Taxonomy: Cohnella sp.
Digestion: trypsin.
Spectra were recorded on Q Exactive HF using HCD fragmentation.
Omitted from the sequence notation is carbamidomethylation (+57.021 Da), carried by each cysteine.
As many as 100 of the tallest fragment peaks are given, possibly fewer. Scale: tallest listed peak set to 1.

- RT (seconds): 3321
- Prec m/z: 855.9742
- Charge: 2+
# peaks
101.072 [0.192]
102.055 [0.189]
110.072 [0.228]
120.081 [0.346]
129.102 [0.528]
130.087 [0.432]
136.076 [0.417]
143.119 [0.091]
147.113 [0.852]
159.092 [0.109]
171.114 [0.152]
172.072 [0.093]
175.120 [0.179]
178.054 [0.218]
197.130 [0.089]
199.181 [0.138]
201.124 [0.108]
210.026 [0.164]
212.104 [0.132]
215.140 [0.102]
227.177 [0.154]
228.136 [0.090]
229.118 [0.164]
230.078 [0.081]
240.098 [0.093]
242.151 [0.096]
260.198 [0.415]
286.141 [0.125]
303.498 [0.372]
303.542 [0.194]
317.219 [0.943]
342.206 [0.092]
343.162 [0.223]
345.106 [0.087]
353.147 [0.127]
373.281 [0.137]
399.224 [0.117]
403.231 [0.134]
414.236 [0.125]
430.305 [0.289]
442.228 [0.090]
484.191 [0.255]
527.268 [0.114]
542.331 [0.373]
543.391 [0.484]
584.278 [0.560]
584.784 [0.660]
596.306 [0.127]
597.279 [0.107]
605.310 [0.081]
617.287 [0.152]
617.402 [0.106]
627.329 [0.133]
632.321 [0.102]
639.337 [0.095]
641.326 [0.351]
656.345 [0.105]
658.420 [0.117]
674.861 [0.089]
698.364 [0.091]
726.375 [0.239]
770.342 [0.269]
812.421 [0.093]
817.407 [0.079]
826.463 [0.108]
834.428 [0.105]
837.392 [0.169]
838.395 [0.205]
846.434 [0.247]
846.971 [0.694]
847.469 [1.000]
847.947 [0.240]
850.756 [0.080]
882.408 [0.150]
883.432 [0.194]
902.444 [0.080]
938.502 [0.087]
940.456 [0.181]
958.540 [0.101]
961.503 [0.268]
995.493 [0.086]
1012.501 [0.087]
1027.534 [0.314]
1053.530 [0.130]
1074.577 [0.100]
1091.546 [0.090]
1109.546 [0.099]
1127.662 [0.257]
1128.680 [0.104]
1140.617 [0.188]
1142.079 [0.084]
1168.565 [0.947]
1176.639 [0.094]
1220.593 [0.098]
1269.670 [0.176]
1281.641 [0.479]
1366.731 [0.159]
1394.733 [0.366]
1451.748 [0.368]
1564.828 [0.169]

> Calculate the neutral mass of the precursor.
The value is 1709.934 Da, the product of (m/z − 1.00728) and 2.

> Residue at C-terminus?
That is lysine (K).

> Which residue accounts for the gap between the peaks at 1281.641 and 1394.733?
Here the gap is 113.092, a match for leucine or isoleucine (L/I) with its residue mass of 113.084.

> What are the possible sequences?
RPNTDGELGLDLIGIK
Confidence: secure

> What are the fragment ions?
147.113,y1
260.198,y2
317.219,y3
430.305,y4
543.391,y5
658.420,y6
1127.662,y11
584.278,b5
770.342,b7
883.432,b8
940.456,b9
1053.530,b10
527.268,b10 2+
1168.565,b11
584.784,b11 2+
1281.641,b12
641.326,b12 2+
1394.733,b13
1451.748,b14
726.375,b14 2+
1564.828,b15
129.102,y1-H2O
130.087,y1-NH3
632.321,b12-H2O 2+
1366.731,a13
846.971,parent-H2O 2+
847.469,parent-NH3 2+
143.119,LG-CO internal
171.114,LG internal
199.181,LI-CO internal
201.124,LD-CO internal
212.104,PN internal
227.177,LI internal
229.118,LD internal
286.141,GLD internal
342.206,LDL internal
399.224,LGLD internal
102.055,imm(E)